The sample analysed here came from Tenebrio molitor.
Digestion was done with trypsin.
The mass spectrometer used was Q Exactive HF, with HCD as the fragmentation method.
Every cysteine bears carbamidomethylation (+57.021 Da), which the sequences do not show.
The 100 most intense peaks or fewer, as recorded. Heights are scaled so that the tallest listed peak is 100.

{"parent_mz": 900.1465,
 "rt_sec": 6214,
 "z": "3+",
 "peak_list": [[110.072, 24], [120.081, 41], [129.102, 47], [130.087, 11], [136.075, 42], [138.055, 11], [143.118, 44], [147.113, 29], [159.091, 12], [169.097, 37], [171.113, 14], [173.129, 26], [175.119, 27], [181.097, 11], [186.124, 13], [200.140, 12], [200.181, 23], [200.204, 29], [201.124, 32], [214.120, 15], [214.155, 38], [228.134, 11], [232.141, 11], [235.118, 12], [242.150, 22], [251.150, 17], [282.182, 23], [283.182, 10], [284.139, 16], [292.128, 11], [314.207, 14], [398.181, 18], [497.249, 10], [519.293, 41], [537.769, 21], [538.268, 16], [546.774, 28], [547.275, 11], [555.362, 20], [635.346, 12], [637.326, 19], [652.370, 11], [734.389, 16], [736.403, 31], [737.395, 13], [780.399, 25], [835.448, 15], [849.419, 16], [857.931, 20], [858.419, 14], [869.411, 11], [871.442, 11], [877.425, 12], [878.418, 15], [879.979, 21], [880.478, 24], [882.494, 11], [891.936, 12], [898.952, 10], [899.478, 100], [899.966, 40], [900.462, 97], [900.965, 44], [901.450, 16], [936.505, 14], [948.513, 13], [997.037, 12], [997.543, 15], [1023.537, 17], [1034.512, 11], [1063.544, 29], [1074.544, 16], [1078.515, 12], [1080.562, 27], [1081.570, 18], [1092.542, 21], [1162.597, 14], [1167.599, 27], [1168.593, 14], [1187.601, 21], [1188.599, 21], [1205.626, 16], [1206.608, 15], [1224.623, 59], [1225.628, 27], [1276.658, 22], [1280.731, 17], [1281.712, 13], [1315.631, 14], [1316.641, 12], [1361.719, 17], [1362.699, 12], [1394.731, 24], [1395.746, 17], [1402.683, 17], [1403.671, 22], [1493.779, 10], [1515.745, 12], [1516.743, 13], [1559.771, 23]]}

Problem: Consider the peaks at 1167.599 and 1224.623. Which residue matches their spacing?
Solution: The residue mass of glycine (G) is 57.021, which matches the gap of 57.024.

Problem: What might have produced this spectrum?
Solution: AVDLHVQNNTIVGIGSGSTVVYAVER [0.99]

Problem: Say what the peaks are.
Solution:
immonium H 110.07
immonium Y 136.08
a2 143.12
b2 171.11
y1 175.12
internal-GIG 228.13
internal-TIV 314.21
b10-H2O 2+ 537.77
b10-H2O 2+ M+1 538.27
b10 2+ 546.77
b10 2+ M+1 547.28
b6 635.35
y5 637.33
y6 736.40
y8 936.51
y9 1023.54
y10-NH3 1063.54
b10-H2O 1074.54
y10 1080.56
y10 M+1 1081.57
b10 1092.54
y11 1167.60
y11 M+1 1168.59
b11-H2O 1187.60
b11-NH3 1188.60
b11 1205.63
y12-H2O 1206.61
y12 1224.62
y12 M+1 1225.63
b13 1361.72
y14 1394.73
y15 1493.78

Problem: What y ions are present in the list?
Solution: y1, y5, y6, y8, y9, y10, y11, y12, y14 and y15.